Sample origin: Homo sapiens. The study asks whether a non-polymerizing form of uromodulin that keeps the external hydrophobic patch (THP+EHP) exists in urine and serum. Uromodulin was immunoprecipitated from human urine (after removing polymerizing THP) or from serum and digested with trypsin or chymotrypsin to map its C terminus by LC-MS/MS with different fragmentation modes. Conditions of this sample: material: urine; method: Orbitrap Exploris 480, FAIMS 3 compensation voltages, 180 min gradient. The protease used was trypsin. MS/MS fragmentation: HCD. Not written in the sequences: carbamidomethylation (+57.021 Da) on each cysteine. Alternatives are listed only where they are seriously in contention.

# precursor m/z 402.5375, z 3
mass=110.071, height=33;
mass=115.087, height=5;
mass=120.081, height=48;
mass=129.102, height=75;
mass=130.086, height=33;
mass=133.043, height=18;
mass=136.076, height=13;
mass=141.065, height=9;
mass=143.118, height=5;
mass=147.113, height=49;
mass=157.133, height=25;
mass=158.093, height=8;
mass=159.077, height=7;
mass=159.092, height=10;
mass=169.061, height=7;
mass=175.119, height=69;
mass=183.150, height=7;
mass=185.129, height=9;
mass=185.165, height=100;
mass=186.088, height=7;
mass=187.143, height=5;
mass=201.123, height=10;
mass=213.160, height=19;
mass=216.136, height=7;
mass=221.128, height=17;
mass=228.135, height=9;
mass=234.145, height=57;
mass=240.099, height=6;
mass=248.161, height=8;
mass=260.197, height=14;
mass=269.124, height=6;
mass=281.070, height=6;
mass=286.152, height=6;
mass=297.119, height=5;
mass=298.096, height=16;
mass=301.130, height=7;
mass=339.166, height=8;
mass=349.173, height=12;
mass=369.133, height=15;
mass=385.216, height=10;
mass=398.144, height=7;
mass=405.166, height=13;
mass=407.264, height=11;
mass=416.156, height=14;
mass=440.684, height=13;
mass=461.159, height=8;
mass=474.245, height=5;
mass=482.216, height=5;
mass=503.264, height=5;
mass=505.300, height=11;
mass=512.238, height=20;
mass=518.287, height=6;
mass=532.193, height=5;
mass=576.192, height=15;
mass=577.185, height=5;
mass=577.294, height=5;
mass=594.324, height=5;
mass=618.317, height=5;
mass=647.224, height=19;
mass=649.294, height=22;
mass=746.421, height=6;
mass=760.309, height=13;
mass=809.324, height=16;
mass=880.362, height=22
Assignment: LVLACHYDSK (confidence 0.99)
Modified residues: only the fixed ones; Elemental formula: C53H84N14O16S; Matched intensity: 61%; Backbone bonds with an ion: 8 of 9; Protein: Glutaminyl-peptide cyclotransferase (QPCT, Q16769); Protein positions: 135-144; Protein's organism: Homo sapiens
Fragment ions:
mass=110.071, height=33 <immonium H>;
mass=115.087, height=5 <?>;
mass=120.081, height=48 <?>;
mass=129.102, height=75 <y1-H2O+>;
mass=130.086, height=33 <y1-NH3+>;
mass=133.043, height=18 <immonium C(cam)>;
mass=136.076, height=13 <immonium Y>;
mass=141.065, height=9 <?>;
mass=143.118, height=5 <?>;
mass=147.113, height=49 <y1+>;
mass=157.133, height=25 <int(LA-CO)>;
mass=158.093, height=8 <?>;
mass=159.077, height=7 <?>;
mass=159.092, height=10 <?>;
mass=169.061, height=7 <?>;
mass=175.119, height=69 <?>;
mass=183.150, height=7 <?>;
mass=185.129, height=9 <int(LA)>;
mass=185.165, height=100 <a2+>;
mass=186.088, height=7 <?>;
mass=187.143, height=5 <?>;
mass=201.123, height=10 <?>;
mass=213.160, height=19 <b2+>;
mass=216.136, height=7 <y2-H2O+>;
mass=221.128, height=17 <?>;
mass=228.135, height=9 <?>;
mass=234.145, height=57 <y2+>;
mass=240.099, height=6 <?>;
mass=248.161, height=8 <?>;
mass=260.197, height=14 <?>;
mass=269.124, height=6 <?>;
mass=281.070, height=6 <?>;
mass=286.152, height=6 <?>;
mass=297.119, height=5 <?>;
mass=298.096, height=16 <int(CH)>;
mass=301.130, height=7 <int(HY)>;
mass=339.166, height=8 <?>;
mass=349.173, height=12 <y3+>;
mass=369.133, height=15 <int(ACH)>;
mass=385.216, height=10 <?>;
mass=398.144, height=7 <?>;
mass=405.166, height=13 <y6++>;
mass=407.264, height=11 <?>;
mass=416.156, height=14 <int(HYD)>;
mass=440.684, height=13 <y7++>;
mass=461.159, height=8 <int(CHY)>;
mass=474.245, height=5 <?>;
mass=482.216, height=5 <int(LACH)>;
mass=503.264, height=5 <?>;
mass=505.300, height=11 <?>;
mass=512.238, height=20 <y4+>;
mass=518.287, height=6 <?>;
mass=532.193, height=5 <?>;
mass=576.192, height=15 <int(CHYD)>;
mass=577.185, height=5 <?>;
mass=577.294, height=5 <?>;
mass=594.324, height=5 <?>;
mass=618.317, height=5 <?>;
mass=647.224, height=19 <?>;
mass=649.294, height=22 <y5+>;
mass=746.421, height=6 <?>;
mass=760.309, height=13 <?>;
mass=809.324, height=16 <y6+>;
mass=880.362, height=22 <y7+>